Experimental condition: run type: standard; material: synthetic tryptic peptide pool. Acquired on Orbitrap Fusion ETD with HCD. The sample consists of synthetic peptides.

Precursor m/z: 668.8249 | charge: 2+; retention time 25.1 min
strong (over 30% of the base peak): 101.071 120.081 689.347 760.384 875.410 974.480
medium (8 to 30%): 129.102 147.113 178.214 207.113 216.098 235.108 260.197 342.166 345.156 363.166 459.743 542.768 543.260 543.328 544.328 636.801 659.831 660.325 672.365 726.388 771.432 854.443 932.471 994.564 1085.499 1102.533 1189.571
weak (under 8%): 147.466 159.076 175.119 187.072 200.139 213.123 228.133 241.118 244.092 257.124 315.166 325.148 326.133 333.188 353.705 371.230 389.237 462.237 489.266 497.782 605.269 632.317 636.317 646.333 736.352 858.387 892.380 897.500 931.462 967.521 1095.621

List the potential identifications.
FSQVDAGNEELK
Match probability: 0.99

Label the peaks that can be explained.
{"875.410": "y(8)", "974.480": "y(9)", "101.071": "imm Q", "760.384": "y(7)", "689.347": "y(6)", "120.081": "imm F", "542.768": "y(10)-18^2", "345.156": "b(3)-18", "363.166": "b(3)", "216.098": "int SQ", "207.113": "a(2)", "147.113": "y(1)", "1102.533": "y(10)", "235.108": "b(2)", "129.102": "y(1)-18", "1189.571": "y(11)", "260.197": "y(2)", "543.260": "y(10)-17^2", "200.139": "int QV-28", "462.237": "b(4)", "315.166": "int SQV", "187.072": "int DA", "228.133": "int QV", "389.237": "y(3)", "244.092": "int NE", "159.076": "int DA-28", "371.230": "y(3)-18", "858.387": "y(8)-17"}